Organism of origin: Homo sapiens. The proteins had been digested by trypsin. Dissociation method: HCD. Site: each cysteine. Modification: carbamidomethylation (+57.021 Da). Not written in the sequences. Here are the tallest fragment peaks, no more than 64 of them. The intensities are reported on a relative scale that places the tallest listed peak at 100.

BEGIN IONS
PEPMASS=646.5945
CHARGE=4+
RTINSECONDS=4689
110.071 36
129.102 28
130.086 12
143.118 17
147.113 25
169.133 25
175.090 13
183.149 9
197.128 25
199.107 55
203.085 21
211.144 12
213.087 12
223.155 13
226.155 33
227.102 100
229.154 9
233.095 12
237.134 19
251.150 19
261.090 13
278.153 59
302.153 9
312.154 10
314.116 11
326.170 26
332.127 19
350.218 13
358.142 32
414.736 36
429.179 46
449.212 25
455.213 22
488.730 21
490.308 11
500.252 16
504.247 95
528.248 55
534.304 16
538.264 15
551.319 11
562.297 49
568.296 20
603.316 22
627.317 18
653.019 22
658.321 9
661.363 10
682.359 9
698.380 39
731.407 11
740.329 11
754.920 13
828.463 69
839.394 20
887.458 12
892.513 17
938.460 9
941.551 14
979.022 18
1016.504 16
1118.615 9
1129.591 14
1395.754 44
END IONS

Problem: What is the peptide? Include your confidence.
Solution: VPEMAVPDVHLPEVQ[+0.9840]LPKVPEMK
Posterior probability: 99%

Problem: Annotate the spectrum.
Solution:
y1	147.113
y2	278.153
y4	504.247
y5	603.316
y6	731.407
y7	828.463
y7^2	414.736
y8	941.551
y12	1395.754
y12^2	698.380
y13^2	754.920
y17^2	979.022
y17^3	653.019
y20^2	1129.591
b2	197.128
b3	326.170
b5	528.248
b6	627.317
b8	839.394
b9	938.460
b10^2	538.264
y1-H2O	129.102
y1-NH3	130.086
a2	169.133
a5	500.252
int MA-CO	175.090
int LP-CO	183.149
int PE-CO	199.107
int MA	203.085
int LP	211.144
int PD	213.087
int HL-CO	223.155
int PK	226.155
int PE	227.102
int EM-CO	233.095
int VH	237.134
int HL	251.150
int EM	261.090
int MAV	302.153
int VPD	312.154
int EMA-H2O	314.116
int EMA	332.127
int VHL	350.218
int PEM	358.142
int PEMA	429.179
int PDVH	449.212
int PEVQ[+0.9840]	455.213
int PKVPE	551.319
int PDVHL	562.297
int PEVQ[+0.9840]L	568.296
int PKVPEM	682.359
Imm-H	110.071